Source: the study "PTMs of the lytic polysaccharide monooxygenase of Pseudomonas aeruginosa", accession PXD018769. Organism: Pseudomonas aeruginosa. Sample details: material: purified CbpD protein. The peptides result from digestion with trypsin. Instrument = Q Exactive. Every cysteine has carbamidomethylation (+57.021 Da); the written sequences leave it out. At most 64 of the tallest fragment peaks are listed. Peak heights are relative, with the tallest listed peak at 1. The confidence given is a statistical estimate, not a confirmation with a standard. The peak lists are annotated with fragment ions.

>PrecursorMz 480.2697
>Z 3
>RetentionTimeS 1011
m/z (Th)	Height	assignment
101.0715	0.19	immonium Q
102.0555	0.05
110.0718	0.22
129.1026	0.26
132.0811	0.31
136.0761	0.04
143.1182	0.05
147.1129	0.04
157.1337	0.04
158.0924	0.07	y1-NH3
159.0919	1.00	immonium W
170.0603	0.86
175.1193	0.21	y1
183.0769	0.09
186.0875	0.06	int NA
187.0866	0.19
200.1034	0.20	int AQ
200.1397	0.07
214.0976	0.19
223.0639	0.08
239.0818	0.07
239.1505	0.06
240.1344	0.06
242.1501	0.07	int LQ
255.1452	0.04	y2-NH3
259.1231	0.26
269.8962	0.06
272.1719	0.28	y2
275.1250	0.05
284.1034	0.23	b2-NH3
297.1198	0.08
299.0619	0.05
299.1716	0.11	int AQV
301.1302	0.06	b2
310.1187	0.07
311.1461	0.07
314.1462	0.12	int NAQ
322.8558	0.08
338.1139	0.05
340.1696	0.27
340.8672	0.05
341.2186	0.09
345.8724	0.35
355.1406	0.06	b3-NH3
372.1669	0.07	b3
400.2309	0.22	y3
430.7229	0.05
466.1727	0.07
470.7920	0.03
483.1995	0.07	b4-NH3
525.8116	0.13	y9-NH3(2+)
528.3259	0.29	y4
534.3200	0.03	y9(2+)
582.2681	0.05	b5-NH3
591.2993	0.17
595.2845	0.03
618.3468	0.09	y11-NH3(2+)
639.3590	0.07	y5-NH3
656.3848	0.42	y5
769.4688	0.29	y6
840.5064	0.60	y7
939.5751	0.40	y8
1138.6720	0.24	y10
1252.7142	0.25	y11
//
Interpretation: WNAQVALQKQPR
Conf.: 0.99
Mass error: +2.2 ppm | Intensity explained: 57% | Bonds covered: 11 of 11 | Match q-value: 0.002 | Source protein: Small ribosomal subunit protein uS14 (rpsN, Q9HWE8) | Residues: 42-53 | Organism: Pseudomonas aeruginosa